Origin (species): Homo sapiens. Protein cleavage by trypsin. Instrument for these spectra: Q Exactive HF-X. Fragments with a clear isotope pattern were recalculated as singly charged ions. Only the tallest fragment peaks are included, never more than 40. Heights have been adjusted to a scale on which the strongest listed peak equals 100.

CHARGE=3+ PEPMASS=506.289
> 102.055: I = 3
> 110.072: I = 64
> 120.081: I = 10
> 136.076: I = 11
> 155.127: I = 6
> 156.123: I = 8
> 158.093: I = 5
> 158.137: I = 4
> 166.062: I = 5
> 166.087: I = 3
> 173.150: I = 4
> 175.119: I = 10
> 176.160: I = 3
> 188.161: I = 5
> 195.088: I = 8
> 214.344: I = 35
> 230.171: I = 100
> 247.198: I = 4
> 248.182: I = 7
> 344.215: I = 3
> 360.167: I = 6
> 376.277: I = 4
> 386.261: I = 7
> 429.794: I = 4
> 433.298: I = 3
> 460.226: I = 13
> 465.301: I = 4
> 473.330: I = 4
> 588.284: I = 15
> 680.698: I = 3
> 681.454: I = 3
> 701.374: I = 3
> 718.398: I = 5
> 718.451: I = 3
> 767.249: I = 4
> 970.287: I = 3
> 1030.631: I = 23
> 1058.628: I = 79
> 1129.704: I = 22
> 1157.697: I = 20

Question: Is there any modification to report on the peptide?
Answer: Yes. Reportable: a TMT 6/10/11-plex tag on the N-terminus and a TMT 6/10/11-plex tag on K5.

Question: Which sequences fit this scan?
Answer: (+229.16)-DDQLK(+229.16)VHGF, 0.98

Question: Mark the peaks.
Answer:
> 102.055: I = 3 unassigned
> 110.072: I = 64 H immonium
> 120.081: I = 10 F immonium
> 136.076: I = 11 unassigned
> 155.127: I = 6 unassigned
> 156.123: I = 8 unassigned
> 158.093: I = 5 unassigned
> 158.137: I = 4 unassigned
> 166.062: I = 5 unassigned
> 166.087: I = 3 y(1)
> 173.150: I = 4 unassigned
> 175.119: I = 10 unassigned
> 176.160: I = 3 unassigned
> 188.161: I = 5 unassigned
> 195.088: I = 8 int HG
> 214.344: I = 35 unassigned
> 230.171: I = 100 intact tag
> 247.198: I = 4 unassigned
> 248.182: I = 7 unassigned
> 344.215: I = 3 unassigned
> 360.167: I = 6 y(3)
> 376.277: I = 4 unassigned
> 386.261: I = 7 unassigned
> 429.794: I = 4 unassigned
> 433.298: I = 3 unassigned
> 460.226: I = 13 b(2)
> 465.301: I = 4 unassigned
> 473.330: I = 4 unassigned
> 588.284: I = 15 b(3)
> 680.698: I = 3 unassigned
> 681.454: I = 3 unassigned
> 701.374: I = 3 b(4)
> 718.398: I = 5 unassigned
> 718.451: I = 3 unassigned
> 767.249: I = 4 unassigned
> 970.287: I = 3 unassigned
> 1030.631: I = 23 a(5)
> 1058.628: I = 79 b(5)
> 1129.704: I = 22 a(6)
> 1157.697: I = 20 b(6)